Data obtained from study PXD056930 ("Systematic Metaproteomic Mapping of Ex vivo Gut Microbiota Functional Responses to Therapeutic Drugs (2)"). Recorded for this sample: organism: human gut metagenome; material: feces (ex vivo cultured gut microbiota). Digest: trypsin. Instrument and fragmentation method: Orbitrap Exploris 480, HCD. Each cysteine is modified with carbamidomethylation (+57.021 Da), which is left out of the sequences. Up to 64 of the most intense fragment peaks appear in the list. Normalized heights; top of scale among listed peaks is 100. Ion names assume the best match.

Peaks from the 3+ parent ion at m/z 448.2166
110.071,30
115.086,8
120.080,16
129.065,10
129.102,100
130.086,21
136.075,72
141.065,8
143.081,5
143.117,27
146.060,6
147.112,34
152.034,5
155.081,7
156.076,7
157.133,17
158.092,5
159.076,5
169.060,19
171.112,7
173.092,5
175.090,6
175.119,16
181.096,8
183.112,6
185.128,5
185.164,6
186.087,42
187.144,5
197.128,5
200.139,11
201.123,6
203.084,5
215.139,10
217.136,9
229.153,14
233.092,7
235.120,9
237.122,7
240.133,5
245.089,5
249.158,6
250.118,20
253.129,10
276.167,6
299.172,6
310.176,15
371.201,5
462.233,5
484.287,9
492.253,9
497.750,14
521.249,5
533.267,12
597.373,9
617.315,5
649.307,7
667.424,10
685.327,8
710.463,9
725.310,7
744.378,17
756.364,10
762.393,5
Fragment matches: 129.102 (y1-H2O), 130.086 (y1-NH3), 136.075 (Imm-Y), 147.112 (y1), 250.118 (a2), 310.176 (y2), 371.201 (int VDR), 462.233 (y8 2+), 497.750 (y9 2+), 533.267 (y10 2+)
Best match: NYAAVDRGGEYK [90%]
Theoretical neutral mass: 1341.6313 Da
Mass error: -2.5 ppm
Bonds covered: 5 of 11
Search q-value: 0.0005